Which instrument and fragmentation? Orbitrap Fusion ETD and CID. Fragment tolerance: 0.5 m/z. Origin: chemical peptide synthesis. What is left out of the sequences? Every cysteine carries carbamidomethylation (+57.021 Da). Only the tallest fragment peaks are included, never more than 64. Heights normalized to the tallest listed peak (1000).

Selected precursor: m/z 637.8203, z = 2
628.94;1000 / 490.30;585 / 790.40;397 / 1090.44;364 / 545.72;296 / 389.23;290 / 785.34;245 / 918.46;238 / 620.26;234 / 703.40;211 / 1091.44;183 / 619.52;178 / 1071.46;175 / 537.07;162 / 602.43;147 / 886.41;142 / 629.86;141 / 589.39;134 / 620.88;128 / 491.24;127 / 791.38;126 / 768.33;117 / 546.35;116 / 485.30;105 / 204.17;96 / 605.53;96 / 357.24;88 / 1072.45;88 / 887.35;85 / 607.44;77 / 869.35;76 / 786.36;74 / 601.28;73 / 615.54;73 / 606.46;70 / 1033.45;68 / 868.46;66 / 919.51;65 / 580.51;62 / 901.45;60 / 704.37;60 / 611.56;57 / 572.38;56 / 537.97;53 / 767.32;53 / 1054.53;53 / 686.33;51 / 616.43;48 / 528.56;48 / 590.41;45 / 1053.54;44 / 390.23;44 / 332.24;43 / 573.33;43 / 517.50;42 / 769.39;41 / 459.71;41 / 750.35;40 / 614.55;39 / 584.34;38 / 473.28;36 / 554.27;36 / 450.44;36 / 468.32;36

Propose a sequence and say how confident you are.
#1 ALGDQSNVTGQGK - near certain, 99%

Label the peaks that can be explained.
mz,ion
204.17,y2
332.24,y3
357.24,b4
389.23,y4
390.23,y4 isotope
459.71,y9++
468.32,b5-NH3
473.28,y5-NH3
485.30,b5
490.30,y5
491.24,y5 isotope
545.72,y11++
554.27,b6-H2O
589.39,y6
590.41,y6 isotope
602.43,y12++
628.94,precursor-H2O++
703.40,y7
704.37,y7 isotope
767.32,b8-H2O
768.33,b8-NH3
769.39,b8-NH3 isotope
785.34,b8
786.36,b8 isotope
790.40,y8
791.38,y8 isotope
868.46,b9-H2O
869.35,b9-NH3
886.41,b9
887.35,b9 isotope
901.45,y9-NH3
918.46,y9
919.51,y9 isotope
1033.45,y10
1053.54,b11-H2O
1054.53,b11-NH3
1071.46,b11
1072.45,b11 isotope
1090.44,y11
1091.44,y11 isotope

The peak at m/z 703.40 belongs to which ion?
m/z 703.40 is y7: the last 7 residues (NVTGQGK), charge 1+.

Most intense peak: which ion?
The peak at m/z 628.94 is precursor-H2O++: the whole peptide after loss of water.